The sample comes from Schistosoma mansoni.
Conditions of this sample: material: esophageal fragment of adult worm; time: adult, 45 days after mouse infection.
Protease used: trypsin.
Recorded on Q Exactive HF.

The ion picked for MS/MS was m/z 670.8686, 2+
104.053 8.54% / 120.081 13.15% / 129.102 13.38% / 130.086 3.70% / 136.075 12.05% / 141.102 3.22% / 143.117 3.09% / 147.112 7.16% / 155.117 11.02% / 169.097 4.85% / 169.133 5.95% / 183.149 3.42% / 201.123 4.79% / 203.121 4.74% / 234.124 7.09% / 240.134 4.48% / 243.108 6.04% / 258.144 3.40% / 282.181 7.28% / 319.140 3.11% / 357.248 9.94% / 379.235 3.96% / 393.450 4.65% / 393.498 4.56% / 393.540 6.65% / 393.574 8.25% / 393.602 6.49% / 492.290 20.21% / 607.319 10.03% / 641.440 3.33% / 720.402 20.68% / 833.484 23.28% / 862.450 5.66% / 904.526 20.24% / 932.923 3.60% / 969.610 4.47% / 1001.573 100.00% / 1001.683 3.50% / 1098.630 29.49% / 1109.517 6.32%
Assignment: AGNPPALIDFLGR, 0.99
PTMs: none | Chemical formula: C61H97N17O17 | Explained intensity: 62% | Cleavages seen: 7 of 12 | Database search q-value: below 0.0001 | Order not fixed by the main ion series: A1-N3, F10-R13
Marked peaks: 492.290 -> y4; 607.319 -> y5; 720.402 -> y6; 833.484 -> y7; 904.526 -> y8; 1001.573 -> y9; 1098.630 -> y10; 243.108 -> b3; 141.102 -> int PA-CO; 169.097 -> int PA; 282.181 -> int PAL; 379.235 -> int PPAL; 120.081 -> Imm-F